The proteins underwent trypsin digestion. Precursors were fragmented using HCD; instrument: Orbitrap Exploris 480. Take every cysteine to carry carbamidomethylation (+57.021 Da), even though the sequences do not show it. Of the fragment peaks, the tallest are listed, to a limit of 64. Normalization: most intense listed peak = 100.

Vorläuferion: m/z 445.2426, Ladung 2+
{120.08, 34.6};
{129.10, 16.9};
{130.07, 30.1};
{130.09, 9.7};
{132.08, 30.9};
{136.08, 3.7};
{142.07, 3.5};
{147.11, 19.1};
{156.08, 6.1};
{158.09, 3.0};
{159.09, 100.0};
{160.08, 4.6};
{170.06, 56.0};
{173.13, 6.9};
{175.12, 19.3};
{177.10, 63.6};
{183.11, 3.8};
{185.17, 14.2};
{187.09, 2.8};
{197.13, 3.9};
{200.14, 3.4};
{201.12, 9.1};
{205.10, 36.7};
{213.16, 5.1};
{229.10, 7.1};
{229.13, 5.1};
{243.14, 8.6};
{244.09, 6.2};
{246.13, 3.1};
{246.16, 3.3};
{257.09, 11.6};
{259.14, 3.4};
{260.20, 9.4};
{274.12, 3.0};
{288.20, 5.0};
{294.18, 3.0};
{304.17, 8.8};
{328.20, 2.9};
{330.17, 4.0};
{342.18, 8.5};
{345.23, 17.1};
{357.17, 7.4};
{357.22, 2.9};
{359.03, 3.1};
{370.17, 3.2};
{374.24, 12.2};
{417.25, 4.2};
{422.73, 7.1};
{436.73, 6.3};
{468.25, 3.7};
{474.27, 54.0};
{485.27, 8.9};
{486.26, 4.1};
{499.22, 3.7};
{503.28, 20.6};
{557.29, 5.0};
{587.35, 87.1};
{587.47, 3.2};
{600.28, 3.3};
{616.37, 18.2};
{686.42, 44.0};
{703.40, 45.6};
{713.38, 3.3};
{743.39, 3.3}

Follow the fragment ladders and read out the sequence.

The neutral mass calculated from the precursor m/z 445.2426 and charge 2+ is 888.471 Da.

For the y series, read from the C-terminus and start from water plus a proton (19.018):
y1 147.11: +128.09 = K
y2 260.20: +113.09 = L/I
y3 374.24: +114.04 = N
y4 503.28: +129.04 = E
y5 616.37: +113.09 = L/I
y6 703.40: +87.03 = S
Last y ion to whole peptide (MH+): 186.08 = W

The peptide assignment is WSIENLK, for which the calculated mass is 888.471 Da. Telling L from I takes more than these masses.

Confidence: 99%
Fragment annotation: 129.10 y1-H2O, 130.09 y1-NH3, 147.11 y1, 159.09 imm. W, 246.13 a2, 260.20 y2, 274.12 b2, 330.17 int. SIE, 374.24 y3, 436.73 prec-NH3++, 485.27 y4-H2O, 486.26 y4-NH3, 503.28 y4, 616.37 y5, 703.40 y6